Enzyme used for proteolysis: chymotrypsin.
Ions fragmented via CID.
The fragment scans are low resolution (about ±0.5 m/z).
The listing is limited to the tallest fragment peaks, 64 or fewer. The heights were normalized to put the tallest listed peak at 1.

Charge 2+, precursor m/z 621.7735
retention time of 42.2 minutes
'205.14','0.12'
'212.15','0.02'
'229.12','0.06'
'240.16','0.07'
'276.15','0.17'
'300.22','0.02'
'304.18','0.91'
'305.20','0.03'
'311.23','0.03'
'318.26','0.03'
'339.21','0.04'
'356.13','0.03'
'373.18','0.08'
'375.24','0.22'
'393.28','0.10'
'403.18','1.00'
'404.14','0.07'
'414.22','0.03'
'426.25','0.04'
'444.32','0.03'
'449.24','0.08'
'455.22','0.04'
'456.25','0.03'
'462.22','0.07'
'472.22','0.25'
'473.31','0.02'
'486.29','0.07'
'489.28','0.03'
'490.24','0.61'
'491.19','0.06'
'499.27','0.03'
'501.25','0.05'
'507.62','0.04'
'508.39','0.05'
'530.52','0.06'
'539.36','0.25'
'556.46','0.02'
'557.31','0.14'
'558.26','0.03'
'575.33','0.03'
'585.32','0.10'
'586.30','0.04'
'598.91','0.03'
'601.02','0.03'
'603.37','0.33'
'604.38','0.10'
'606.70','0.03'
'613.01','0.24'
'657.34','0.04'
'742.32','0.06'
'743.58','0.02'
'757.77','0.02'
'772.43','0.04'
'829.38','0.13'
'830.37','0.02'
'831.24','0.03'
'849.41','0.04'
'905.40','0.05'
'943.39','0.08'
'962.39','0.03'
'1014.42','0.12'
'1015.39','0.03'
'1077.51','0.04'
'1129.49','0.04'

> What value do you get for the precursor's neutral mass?
A neutral mass of 1241.532 Da follows from (m/z − 1.00728) × 2.

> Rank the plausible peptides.
IDANGDRYGDF - firm

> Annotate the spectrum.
{"y4": 501.25, "y5": 657.34, "y6": 772.43, "y7": 829.38, "y8": 943.39, "y8(2+)": 472.22, "y9": 1014.42, "y10": 1129.49, "b2": 229.12, "b3": 300.22, "b4": 414.22, "b7": 742.32, "b8": 905.40, "b9": 962.39, "b10": 1077.51, "b10(2+)": 539.36, "precursor-18(2+)": 613.01, "y7 M+1": 830.37, "y9 M+1": 1015.39}

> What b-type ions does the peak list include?
b2, b3, b4, b7, b8, b9 and b10.

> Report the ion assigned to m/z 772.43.
The ion y6 gives the peak at m/z 772.43; it corresponds to the last 6 residues (DRYGDF), charge 1+.

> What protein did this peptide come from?
Atrial natriuretic peptide receptor 3 (NPR3, P17342), residues 406 to 416.

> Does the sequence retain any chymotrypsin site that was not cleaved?
Missed sites: 1, after Y8.